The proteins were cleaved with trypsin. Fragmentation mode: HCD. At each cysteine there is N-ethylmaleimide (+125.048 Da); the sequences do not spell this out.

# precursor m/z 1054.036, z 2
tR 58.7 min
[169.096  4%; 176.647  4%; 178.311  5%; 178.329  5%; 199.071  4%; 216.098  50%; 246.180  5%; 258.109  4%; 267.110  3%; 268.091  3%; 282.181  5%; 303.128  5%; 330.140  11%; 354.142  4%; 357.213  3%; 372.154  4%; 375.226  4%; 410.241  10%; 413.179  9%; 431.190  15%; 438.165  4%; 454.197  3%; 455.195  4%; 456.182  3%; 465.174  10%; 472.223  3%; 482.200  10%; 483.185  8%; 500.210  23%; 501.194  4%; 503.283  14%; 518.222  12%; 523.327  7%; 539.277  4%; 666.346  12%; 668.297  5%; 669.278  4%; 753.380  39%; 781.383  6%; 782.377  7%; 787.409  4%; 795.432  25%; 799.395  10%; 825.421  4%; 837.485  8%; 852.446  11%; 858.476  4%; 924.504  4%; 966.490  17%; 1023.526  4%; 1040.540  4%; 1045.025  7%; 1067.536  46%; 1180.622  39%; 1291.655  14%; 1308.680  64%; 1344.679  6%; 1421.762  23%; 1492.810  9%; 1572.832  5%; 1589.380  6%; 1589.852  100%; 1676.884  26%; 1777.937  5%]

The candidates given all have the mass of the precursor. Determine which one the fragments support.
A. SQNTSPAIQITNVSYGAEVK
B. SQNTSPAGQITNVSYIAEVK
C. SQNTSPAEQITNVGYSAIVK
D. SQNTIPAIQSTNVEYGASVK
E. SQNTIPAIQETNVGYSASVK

Answer: A (SQNTSPAIQITNVSYGAEVK).

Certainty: 99%
Fragment annotation:
int(PA) 169.096
b2-NH3 199.071
b2 216.098
y2 246.180
int(GAE) 258.109
int(PAI) 282.181
int(NTS) 303.128
b3 330.140
y3-H2O 357.213
y3 375.226
int(PAIQ) 410.241
b4-H2O 413.179
b4 431.190
b5-H2O 500.210
b5-NH3 501.194
y5 503.283
b5 518.222
int(PAIQI) 523.327
y6 666.346
b7-H2O 668.297
b7-NH3 669.278
y7 753.380
b8-H2O 781.383
b8-NH3 782.377
y15 2+ 795.432
b8 799.395
y8 852.446
y9 966.490
b10 1040.540
parent-H2O 2+ 1045.025
y10 1067.536
y11 1180.622
y12-NH3 1291.655
y12 1308.680
y13 1421.762
y14 1492.810
y15-NH3 1572.832
y15 1589.852
y16 1676.884
y17 1777.937